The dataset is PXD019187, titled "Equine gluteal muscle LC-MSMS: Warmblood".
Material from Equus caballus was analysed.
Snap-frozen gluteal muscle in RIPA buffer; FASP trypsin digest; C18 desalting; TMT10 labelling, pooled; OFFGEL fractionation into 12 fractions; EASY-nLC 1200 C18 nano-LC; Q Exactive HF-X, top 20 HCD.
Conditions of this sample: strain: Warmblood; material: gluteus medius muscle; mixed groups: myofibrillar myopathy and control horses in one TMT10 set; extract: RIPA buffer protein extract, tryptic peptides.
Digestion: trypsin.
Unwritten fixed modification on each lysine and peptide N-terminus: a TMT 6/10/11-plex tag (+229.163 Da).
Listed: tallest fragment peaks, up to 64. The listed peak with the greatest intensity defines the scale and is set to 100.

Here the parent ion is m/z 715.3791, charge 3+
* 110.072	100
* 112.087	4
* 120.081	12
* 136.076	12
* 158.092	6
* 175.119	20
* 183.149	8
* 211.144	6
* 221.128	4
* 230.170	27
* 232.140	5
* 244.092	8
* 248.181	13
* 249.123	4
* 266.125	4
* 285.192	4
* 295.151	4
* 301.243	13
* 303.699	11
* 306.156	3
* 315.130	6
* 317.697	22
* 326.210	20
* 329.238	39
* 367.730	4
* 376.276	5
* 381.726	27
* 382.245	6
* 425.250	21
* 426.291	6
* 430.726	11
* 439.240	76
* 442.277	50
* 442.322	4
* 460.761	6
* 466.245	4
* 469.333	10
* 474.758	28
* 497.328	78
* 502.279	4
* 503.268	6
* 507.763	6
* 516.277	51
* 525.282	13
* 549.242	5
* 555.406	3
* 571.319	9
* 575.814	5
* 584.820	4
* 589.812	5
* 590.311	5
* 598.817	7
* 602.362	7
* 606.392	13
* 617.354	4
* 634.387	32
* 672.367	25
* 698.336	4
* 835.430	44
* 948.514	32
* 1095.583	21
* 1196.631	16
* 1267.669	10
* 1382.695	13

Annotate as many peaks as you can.
110.072: Imm-H
497.328: b3
439.240: b6 2+
516.277: b8-H2O 2+
442.277: y4
835.430: y7
329.238: b1
948.514: b7
634.387: b4
474.758: b7 2+
230.170: whole tag
381.726: b5 2+
672.367: y6
317.697: b4 2+
425.250: y4-NH3
1095.583: y9
175.119: y1
1196.631: b9
301.243: a1
525.282: b8 2+
606.392: a4
1382.695: y12
136.076: Imm-Y
120.081: Imm-F
430.726: b6-NH3 2+
469.333: a3
1267.669: y11
571.319: y5
244.092: int QD
183.149: int PL-CO
598.817: b9 2+
426.291: b2
158.092: y1-NH3
315.130: int QDA
211.144: int PL
590.311: b9-H2O 2+ iso1
589.812: b9-H2O 2+
232.140: y2
549.242: int PAHQD
266.125: int HQ
249.123: int TF
466.245: b7-NH3 2+
112.087: Imm-R-NH3
221.128: int TF-CO
306.156: int PAH

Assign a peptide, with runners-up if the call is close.
1) VPAHQDATFLYTEPLGR (firm, 99%)